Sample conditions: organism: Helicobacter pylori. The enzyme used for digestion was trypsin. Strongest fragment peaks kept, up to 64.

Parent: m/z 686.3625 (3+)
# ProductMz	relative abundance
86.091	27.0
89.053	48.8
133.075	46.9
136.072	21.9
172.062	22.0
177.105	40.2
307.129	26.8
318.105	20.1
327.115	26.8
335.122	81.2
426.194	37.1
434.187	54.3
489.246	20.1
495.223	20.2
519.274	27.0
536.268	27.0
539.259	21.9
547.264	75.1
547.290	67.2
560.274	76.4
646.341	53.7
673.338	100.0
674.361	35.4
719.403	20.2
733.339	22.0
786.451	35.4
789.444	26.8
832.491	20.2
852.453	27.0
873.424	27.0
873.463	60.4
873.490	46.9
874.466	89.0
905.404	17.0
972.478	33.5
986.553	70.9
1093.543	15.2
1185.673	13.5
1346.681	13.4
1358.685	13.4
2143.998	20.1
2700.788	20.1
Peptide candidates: {"[Carbamidomethyl]-NYVLVPDNVISLLAENAR": "likely"}
Identified fragments: 489.246 (y4), 560.274 (y5), 673.338 (y6), 786.451 (y7), 873.490 (y8), 986.553 (y9), 335.122 (b2), 434.187 (b3), 547.290 (b4), 646.341 (b5), 972.478 (b8), 318.105 (b2-NH3), 307.129 (a2), 426.194 (int VPDN), 136.072 (immonium Y)